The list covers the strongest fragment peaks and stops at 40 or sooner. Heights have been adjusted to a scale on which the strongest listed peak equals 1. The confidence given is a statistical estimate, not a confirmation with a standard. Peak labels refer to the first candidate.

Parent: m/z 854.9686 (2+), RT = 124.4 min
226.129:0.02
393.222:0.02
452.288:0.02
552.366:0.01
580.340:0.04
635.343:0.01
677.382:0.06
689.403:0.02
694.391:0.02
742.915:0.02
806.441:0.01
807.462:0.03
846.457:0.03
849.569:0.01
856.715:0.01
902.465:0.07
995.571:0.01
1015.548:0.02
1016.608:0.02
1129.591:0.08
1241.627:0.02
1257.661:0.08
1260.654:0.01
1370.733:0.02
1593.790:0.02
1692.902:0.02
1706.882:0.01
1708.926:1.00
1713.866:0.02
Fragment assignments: 393.222 is y3 +AFR, 635.343 is y5 +IE, 902.465 is y8 +N(-17.03)GI, 1015.548 is y9 +I, 1129.591 is y10 +N, 1257.661 is y11 +Q, 1370.733 is y12 +L, 806.441 is y14^2 +QL, 452.288 is b4, 580.340 is b5 +Q, 807.462 is b7 +NI, 846.457 is precursor-17^2, 1708.926 is precursor
Peptide matches:
1. PQLLQNIN(-17.03)GIIEAFR (moderate, 70%)
2. something unlisted (very weak, 30%)
Neutral mass: 1707.923 Da

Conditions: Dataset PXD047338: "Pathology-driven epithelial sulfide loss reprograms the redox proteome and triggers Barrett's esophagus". In terms of species, the sample is from Homo sapiens. Conditions of this sample: material: esophageal biopsy. Enzymatic digestion was performed using trypsin. Spectra from timsTOF Pro 2.